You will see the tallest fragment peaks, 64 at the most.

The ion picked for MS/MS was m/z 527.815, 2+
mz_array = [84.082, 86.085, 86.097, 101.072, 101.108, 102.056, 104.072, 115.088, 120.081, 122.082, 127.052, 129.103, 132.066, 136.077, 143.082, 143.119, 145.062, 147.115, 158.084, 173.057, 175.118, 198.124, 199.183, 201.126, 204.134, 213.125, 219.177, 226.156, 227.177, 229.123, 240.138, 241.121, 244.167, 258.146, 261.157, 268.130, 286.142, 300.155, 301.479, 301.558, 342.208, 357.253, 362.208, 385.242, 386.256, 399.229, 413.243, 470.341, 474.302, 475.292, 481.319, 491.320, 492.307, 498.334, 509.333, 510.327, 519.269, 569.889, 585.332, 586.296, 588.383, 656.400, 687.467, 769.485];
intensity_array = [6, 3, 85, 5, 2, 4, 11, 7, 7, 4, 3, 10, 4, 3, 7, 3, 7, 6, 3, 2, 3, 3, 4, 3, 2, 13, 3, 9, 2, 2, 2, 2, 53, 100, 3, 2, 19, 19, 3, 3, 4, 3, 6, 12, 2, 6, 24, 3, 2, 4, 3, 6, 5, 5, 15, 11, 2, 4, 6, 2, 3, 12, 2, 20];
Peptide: [+57.0215]-DILADLIPK, 0.80 or D[+57.0215]ILADLIPK, 0.05
Peak identities for the leading candidate: 258.146 = a2, 86.097 = immonium L/I, 244.167 = y2, 413.243 = internal ILAD, 769.485 = y7, 286.142 = b2, 300.155 = internal LAD, 385.242 = y7 2+, 656.400 = y6, 129.103 = y1-H2O, 226.156 = y2-H2O, 145.062 = a1, 84.082 = immonium K-NH3, 147.115 = y1, 399.229 = b3, 199.183 = internal IL-CO, 357.253 = y3, 470.341 = y4, 227.177 = internal IL, 173.057 = b1, 101.108 = immonium K, 268.130 = b2-H2O

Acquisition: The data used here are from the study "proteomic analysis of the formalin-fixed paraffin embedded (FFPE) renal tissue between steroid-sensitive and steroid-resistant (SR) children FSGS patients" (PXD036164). Species sampled: Homo sapiens. Proteolytic enzyme: trypsin. Precursors were fragmented using HCD; instrument: Q Exactive HF.